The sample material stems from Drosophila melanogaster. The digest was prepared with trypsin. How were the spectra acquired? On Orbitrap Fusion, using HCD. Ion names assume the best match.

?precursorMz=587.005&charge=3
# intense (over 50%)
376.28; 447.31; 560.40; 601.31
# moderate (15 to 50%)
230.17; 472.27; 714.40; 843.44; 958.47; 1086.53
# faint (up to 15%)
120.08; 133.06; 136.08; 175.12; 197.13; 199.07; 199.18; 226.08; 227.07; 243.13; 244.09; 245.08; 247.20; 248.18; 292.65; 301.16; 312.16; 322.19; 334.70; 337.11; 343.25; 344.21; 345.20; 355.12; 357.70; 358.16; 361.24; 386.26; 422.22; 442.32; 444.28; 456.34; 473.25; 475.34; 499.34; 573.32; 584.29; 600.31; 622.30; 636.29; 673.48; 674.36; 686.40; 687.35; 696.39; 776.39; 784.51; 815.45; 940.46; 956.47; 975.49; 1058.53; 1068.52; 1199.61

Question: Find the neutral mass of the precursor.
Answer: 1757.993 Da, which is the difference m/z − 1.00728 multiplied by 3.

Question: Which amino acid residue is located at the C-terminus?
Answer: It is lysine (K).

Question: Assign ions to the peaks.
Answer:
* 376.28 = y1
* 447.31 = y2
* 560.40 = y3
* 673.48 = y4
* 344.21 = b1
* 472.27 = b2
* 601.31 = b3
* 714.40 = b4
* 843.44 = b5
* 958.47 = b6
* 1086.53 = b7
* 1199.61 = b8
* 784.51 = y5-NH3
* 584.29 = b3-NH3
* 696.39 = b4-H2O
* 940.46 = b6-H2O
* 1068.52 = b7-H2O
* 444.28 = a2
* 573.32 = a3
* 686.40 = a4
* 815.45 = a5
* 1058.53 = a7
* 227.07 = internal-ED-H2O
* 243.13 = internal-EL
* 244.09 = internal-DQ
* 245.08 = internal-ED
* 358.16 = internal-LED
* 230.17 = intact tag

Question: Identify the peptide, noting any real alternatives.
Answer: (tmt)-NQELEDQLLAK(tmt) (secure)

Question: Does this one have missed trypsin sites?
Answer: None present.

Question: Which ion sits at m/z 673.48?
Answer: At m/z 673.48 the ion is y4, which denotes the last 4 residues (LLAK), charge 1+.